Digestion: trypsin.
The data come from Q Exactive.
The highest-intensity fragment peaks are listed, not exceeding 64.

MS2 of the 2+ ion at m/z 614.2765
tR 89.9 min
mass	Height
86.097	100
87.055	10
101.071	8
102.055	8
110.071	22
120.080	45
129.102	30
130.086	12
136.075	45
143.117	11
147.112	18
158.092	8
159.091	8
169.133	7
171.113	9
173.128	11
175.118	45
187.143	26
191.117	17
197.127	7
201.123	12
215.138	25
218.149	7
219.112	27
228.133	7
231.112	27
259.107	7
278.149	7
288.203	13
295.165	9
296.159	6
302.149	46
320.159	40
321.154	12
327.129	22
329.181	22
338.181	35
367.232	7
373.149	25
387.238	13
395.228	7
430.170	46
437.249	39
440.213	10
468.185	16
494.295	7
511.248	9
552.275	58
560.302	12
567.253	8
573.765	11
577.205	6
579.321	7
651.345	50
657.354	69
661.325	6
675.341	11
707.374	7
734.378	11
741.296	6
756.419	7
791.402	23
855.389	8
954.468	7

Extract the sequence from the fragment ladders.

The neutral mass is 1226.538 Da for the 2+ precursor at m/z 614.2765.

y ions in order from the C-terminus, measured from water plus a proton (19.018):
y1 175.118: +156.100 = R
y2 338.181: +163.063 = Y
y3 437.249: +99.068 = V
y4 552.275: +115.026 = D
y5 651.345: +99.070 = V
Between the last y ion and the whole peptide (MH+): 576.20 = an unread stretch

b ladder as read from the N-terminus, with a proton (1.007) as the base:
b2 259.107: +258.100 = maybe E + E
b3 373.149: +114.042 = N
b4 430.170: +57.021 = G
b5 577.205: +147.035 = M(+15.99)

These singly charged ions give only part of the sequence: [gap 258.100]NGM[+15.9949]VDVYR.

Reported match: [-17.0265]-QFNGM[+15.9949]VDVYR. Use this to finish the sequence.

258.100 Da is [-17.0265]-QF, whose residues add up to 258.100.
Peptide mass: 1226.539 Da (calculated).

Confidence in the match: very high
Peak assignments: 552.275 y4, 651.345 y5, 430.170 b4, 120.080 imm. F, 136.075 imm. Y, 175.118 y1, 437.249 y3, 338.181 y2, 231.112 a2, 373.149 b3, 791.402 y7-CH4SO, 321.154 y2-NH3, 734.378 y6-CH4SO, 87.055 imm. N, 101.071 imm. Q, 158.092 y1-NH3, 259.107 b2, 577.205 b5